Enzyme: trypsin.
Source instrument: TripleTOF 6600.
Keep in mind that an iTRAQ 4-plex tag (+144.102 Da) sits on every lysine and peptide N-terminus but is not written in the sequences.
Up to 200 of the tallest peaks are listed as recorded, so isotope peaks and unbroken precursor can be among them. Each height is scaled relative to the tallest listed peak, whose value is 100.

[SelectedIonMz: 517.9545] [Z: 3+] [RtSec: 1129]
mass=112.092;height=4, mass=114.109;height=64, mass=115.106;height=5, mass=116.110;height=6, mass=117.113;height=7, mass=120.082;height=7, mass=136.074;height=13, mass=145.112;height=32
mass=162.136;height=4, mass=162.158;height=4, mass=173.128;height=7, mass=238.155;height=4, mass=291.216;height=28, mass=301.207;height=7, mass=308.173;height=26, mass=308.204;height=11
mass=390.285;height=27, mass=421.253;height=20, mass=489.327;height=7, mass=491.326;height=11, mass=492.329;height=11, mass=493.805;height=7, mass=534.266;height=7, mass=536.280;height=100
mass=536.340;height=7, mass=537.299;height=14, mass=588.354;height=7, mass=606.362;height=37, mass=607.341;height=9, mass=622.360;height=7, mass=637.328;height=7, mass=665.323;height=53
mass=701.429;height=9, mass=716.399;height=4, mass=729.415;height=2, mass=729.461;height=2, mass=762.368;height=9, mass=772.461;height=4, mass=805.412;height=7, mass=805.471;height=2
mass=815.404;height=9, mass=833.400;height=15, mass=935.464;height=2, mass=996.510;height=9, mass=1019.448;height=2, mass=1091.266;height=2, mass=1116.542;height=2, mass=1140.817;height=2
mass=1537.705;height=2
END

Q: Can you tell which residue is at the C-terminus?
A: Lysine (K).

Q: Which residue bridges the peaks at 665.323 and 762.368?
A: Delta = 97.045; match: proline (P) (residue mass 97.053).

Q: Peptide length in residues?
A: Residue count: 11.

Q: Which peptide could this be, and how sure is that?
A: YLDEPALDTVK - confident

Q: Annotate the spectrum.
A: 114.109 reporter, 115.106 reporter, 116.110 reporter, 117.113 reporter, 136.074 imm(Y), 291.216 y1+, 308.173 b1+, 390.285 y2+, 421.253 b2+, 491.326 y3+, 536.280 b3+, 588.354 y4-H2O+, 606.362 y4+, 637.328 a4+, 665.323 b4+, 701.429 y5-H2O+, 762.368 b5+, 772.461 y6-H2O+, 805.412 a6+, 815.404 b6-H2O+, 833.400 b6+

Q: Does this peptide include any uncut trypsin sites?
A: No missed cleavages.

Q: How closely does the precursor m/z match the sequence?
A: By calculation the m/z is 517.9551, which means an error of -1.2 ppm.

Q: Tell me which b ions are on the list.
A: b1, b2, b3, b4, b5 and b6.